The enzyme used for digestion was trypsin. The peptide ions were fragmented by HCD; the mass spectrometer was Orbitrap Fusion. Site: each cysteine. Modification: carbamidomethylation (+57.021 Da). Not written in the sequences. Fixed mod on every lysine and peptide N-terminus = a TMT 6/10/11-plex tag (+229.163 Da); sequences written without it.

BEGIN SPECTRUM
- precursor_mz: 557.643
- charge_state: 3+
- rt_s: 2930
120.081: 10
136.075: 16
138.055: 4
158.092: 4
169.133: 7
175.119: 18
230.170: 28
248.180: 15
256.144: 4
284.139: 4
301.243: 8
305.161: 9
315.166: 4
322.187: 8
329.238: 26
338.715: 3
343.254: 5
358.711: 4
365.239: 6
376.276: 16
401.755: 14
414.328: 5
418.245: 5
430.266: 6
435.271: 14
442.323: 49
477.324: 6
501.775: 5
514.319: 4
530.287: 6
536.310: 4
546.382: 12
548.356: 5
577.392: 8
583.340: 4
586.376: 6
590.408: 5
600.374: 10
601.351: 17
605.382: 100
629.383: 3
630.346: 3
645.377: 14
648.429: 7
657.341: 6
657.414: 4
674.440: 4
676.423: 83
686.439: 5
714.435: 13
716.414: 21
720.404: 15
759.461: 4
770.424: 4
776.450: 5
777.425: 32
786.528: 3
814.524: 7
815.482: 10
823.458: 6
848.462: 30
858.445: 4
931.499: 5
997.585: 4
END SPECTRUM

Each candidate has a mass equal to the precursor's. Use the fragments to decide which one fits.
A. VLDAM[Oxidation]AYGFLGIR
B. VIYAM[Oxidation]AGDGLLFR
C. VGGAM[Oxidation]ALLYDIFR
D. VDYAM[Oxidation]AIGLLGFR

B, VIYAM[Oxidation]AGDGLLFR.

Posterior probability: 0.99
Ion assignments:
| m/z | ion |
|---|---|
| 120.081 | immonium F |
| 136.075 | immonium Y |
| 158.092 | y1-NH3 |
| 175.119 | y1 |
| 230.170 | cleaved tag |
| 301.243 | a1 |
| 305.161 | y2-NH3 |
| 322.187 | y2 |
| 329.238 | b1 |
| 414.328 | a2 |
| 418.245 | y3-NH3 |
| 435.271 | y3 |
| 442.323 | b2 |
| 536.310 | prec-CH4SO 3+ |
| 548.356 | y4 |
| 577.392 | a3 |
| 605.382 | b3 |
| 648.429 | a4 |
| 676.423 | b4 |
| 720.404 | y6 |
| 759.461 | b5-CH4SO |
| 777.425 | y7 |
| 823.458 | b5 |
| 848.462 | y8 |
| 931.499 | y9-CH4SO |